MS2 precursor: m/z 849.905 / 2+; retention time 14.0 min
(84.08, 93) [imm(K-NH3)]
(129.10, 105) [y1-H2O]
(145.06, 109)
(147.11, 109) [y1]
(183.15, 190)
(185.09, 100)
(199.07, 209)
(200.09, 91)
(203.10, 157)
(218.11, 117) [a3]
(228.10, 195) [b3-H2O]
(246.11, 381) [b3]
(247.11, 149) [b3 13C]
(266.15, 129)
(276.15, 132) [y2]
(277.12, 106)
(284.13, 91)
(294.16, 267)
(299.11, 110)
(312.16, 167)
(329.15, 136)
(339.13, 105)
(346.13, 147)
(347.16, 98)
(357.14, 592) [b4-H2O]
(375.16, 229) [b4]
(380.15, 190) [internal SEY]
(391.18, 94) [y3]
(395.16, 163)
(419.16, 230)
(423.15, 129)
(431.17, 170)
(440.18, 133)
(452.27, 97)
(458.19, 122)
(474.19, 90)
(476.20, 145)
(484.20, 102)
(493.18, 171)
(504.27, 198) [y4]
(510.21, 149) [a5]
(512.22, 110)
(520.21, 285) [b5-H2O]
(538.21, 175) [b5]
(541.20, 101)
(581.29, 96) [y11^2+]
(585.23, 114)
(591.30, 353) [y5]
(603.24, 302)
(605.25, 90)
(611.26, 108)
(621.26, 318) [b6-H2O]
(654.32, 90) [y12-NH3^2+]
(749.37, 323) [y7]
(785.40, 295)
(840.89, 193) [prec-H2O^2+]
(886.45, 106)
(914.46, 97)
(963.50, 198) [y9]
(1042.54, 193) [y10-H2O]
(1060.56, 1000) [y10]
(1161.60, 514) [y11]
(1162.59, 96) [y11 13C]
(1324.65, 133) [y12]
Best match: TGSEYTPLTGTSIDEK
Match probability: 0.99
Alternatives: none
Formula: C72H115N17O30
Monoisotopic mass: 1697.7996 Da
Cleavages seen: 11 of 15
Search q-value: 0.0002
Protein match: Dihydrolipoyl dehydrogenase (LOC102655391, A0A7M7MTH1)
Position in protein: 181-196
Species: Apis mellifera
Precursor neutral mass: 1697.795 Da
Specificity: one end was not made by the enzyme
Order not fixed by the main ion series: T1-S3, L8-T9, G10-T11

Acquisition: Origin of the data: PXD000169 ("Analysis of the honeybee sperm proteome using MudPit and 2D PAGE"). Taxonomy: Apis mellifera. Sample conditions: material: sperm; time: adult male, 2-3 weeks after emergence; method: MudPIT, strong cation exchange then C18, Agilent QTOF. Enzymatic digestion was performed using trypsin.